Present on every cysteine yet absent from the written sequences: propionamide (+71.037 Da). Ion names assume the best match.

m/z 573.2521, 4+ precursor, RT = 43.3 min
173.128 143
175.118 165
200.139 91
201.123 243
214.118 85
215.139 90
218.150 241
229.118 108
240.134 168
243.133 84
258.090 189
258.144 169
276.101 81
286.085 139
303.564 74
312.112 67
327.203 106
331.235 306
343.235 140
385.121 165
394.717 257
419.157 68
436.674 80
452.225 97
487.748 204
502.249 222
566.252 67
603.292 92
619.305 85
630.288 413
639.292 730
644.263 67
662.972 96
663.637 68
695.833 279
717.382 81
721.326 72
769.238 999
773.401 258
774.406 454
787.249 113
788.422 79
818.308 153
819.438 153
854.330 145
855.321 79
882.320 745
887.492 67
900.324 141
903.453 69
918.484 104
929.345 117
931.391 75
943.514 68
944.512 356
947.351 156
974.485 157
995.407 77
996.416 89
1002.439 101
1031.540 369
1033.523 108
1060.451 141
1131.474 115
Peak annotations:
  218.150 y(2)
  331.235 y(3)
  788.422 y(7)
  394.717 y(7)^2
  903.453 y(8)
  452.225 y(8)^2
  974.485 y(9)
  487.748 y(9)^2
  639.292 y(11)^2
  695.833 y(12)^2
  662.972 y(17)^3
  787.249 b(6)
  900.324 b(7)
  200.139 y(2)-18
  201.123 y(2)-17
  566.252 y(10)-17^2
  630.288 y(11)-18^2
  286.085 b(2)-18
  769.238 b(6)-18
  385.121 b(6)-18^2
  882.320 b(7)-18
  995.407 b(8)-18
  276.101 a(2)
  215.139 internal-LE-28
  229.118 internal-DL
  243.133 internal-LE
  312.112 internal-CH
  996.416 b(8)-18 M+1
Best hit: ECCHGDLLECADDRADLAK
P(correct): 99%
Modifications: only the fixed ones
Molecular formula: C91H148N28O35S3
Precursor mass error: -1.4 ppm
Share of listed intensity explained: 55%
Bond coverage: 9 of 18
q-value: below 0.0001
Neutral mass: 2288.979 Da
Further peaks fit a co-eluting peptide: ISGLGLTPEEK, charge 2, m/z 572.32; its peaks: b(3) 258.144, y(4) 502.249, y(7) 773.401, y(9) 943.514

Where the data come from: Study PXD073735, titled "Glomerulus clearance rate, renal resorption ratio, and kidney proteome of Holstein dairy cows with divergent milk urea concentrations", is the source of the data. The sample was obtained from Bos taurus. Experimental condition: strain: German Holstein; material: kidney cortex and medulla; medium: total mixed ration, 15% crude protein. Digestion enzyme: trypsin. Acquisition was done on Q Exactive HF.